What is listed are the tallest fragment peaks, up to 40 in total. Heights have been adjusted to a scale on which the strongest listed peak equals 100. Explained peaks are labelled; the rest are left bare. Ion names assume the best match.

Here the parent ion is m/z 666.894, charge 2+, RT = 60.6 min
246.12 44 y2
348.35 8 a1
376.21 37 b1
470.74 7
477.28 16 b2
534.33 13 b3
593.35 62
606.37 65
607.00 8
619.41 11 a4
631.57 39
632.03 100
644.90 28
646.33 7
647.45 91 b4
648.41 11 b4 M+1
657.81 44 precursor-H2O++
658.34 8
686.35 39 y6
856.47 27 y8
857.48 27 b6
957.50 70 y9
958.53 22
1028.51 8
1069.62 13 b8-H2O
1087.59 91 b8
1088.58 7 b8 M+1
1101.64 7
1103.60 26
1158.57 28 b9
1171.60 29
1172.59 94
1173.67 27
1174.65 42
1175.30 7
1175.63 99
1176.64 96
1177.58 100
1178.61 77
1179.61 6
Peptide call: (+304.21)-ATGLPLTEAR
ID confidence: 0.99
Calculated monoisotopic mass: 1331.7734 Da
Explained intensity: 37%
Order taken from the database: P5-L6, T7-E8

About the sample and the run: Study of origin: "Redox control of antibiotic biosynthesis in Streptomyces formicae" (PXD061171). The sample originates from Streptomyces formicae. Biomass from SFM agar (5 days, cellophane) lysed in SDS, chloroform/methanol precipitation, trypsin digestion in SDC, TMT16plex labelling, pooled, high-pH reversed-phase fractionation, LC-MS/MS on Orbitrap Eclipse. Recorded for this sample: material: whole-cell biomass; medium: SFM agar; time: 5 days growth. Enzyme: trypsin. Run on Orbitrap Eclipse, fragmented with CID. Fragment m/z values are accurate only to about 0.5.